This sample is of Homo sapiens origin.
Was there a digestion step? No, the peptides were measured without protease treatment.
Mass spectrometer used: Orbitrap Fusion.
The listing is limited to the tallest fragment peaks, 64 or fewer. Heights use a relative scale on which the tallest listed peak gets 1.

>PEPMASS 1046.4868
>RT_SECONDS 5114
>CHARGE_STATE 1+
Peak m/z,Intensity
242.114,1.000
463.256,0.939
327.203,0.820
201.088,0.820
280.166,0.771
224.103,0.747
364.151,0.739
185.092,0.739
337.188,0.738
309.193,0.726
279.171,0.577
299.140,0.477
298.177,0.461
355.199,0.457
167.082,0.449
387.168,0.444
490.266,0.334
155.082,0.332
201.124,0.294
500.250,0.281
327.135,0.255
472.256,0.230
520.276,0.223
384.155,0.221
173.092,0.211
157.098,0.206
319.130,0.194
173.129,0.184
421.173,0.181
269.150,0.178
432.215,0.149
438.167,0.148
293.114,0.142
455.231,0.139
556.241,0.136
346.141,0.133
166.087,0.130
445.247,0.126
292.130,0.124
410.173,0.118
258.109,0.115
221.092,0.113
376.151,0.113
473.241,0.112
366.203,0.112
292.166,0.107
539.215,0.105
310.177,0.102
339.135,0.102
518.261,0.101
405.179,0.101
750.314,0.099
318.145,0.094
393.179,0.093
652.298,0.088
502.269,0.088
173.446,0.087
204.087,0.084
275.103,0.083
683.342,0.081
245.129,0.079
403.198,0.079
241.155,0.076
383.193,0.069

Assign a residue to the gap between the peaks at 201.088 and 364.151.
The step is 163.063; tyrosine (Y) has residue mass 163.063 and matches it.

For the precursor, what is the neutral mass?
1045.480 Da, which is the difference m/z − 1.00728 multiplied by 1.

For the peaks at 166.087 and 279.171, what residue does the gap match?
Here the gap is 113.084, a match for leucine or isoleucine (L/I) with its residue mass of 113.084.

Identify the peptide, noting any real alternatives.
1. AEYYGPSLF	almost certain, 99%

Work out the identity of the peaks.
166.09 -> y1, 173.09 -> a2, 201.09 -> b2, 224.10 -> GPS-H2O internal, 242.11 -> GPS internal, 279.17 -> y2, 280.17 -> PSL-H2O internal, 298.18 -> PSL internal, 318.15 -> YGP internal, 355.20 -> GPSL internal, 364.15 -> b3, 366.20 -> y3, 384.16 -> YYG internal, 405.18 -> YGPS internal, 445.25 -> y4-H2O, 463.26 -> y4, 502.27 -> y5-H2O, 520.28 -> y5, 683.34 -> y6, 750.31 -> b7-H2O

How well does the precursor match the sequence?
Taking 1046.4829 as the calculated m/z, the error equals +3.7 ppm.